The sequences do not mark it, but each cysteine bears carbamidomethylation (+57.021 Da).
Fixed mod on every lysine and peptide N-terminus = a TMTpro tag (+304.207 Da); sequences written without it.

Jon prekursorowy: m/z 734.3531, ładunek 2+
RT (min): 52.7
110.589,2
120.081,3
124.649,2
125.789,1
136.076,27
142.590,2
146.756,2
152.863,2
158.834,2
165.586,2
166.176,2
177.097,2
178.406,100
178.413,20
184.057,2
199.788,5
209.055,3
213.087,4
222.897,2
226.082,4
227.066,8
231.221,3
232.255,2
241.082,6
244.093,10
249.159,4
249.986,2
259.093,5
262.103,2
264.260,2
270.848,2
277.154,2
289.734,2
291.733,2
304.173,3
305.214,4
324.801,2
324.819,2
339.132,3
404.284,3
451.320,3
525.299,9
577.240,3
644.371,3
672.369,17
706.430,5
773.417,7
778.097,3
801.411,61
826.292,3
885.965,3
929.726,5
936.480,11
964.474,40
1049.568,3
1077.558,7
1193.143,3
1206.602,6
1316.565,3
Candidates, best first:
* GYFEYIEEN (confidence 0.99)
Calculated monoisotopic mass: 1466.6890 Da; Mass error: +1.8 ppm; Taxon: Homo sapiens; Peptide ends: one end was not made by the enzyme
Peak annotations: Imm-F at 120.081, Imm-Y at 136.076, internal EE-H2O at 241.082, y2-H2O at 244.093, internal YI-CO at 249.159, internal EE at 259.093, y2 at 262.103, internal YI at 277.154, whole tag at 305.214, b2 at 525.299, a3 at 644.371, b3 at 672.369, a4 at 773.417, b4 at 801.411, a5 at 936.480, b5 at 964.474, a6 at 1049.568, b6 at 1077.558, b7 at 1206.602

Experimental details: Material from Homo sapiens was analysed. Conditions of this sample: strain: HCT116; material: cell lysate; extract: soluble fraction after 48-58 °C heat gradient; multiplexed treatments: water control, O-acetyl-ADP-ribose, ADP-ribose, nicotinamide, NAD, AMP (1 mM each). Proteolytic enzyme: trypsin. Spectra were recorded on Orbitrap Fusion Lumos using HCD fragmentation.